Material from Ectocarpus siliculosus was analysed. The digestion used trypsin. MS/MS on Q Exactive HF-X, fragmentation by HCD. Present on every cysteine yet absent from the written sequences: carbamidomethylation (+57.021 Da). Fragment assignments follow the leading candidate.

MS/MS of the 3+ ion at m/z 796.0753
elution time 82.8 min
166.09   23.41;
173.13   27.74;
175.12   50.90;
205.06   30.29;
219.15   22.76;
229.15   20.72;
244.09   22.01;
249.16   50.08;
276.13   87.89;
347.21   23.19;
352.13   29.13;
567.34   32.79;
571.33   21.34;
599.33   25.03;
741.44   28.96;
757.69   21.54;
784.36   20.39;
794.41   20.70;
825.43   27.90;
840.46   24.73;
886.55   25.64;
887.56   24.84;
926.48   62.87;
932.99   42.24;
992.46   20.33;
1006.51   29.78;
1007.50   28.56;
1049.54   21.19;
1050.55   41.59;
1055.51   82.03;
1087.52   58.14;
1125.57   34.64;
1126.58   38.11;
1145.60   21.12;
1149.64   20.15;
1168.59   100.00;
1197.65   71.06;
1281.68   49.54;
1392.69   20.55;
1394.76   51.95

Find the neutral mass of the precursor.
It is 2385.204 Da, since (m/z − 1.00728) × 3 gives that value.

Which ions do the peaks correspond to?
175.12 [y1 +R]; 567.34 [y5]; 825.43 [y7 +EE]; 926.48 [y8 +T]; 1055.51 [y9 +E]; 1168.59 [y10 +L]; 1281.68 [y11 +I]; 1394.76 [y12 +L]; 932.99 [y18(2+)]; 1006.51 [y19(2+) +M[Oxidation]]; 276.13 [b3 +AGF]; 992.46 [b11]; 1087.52 [b12-H2O]; 205.06 [internal M[Oxidation]G]; 244.09 [internal GEG]

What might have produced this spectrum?
1. AGFVM[Oxidation]GEGAGVLILETEEHALAR | 0.99

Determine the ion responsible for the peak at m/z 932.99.
The peak at m/z 932.99 comes from y18(2+), that is, the last 18 residues (GEGAGVLILETEEHALAR), charge 2+.

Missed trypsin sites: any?
No.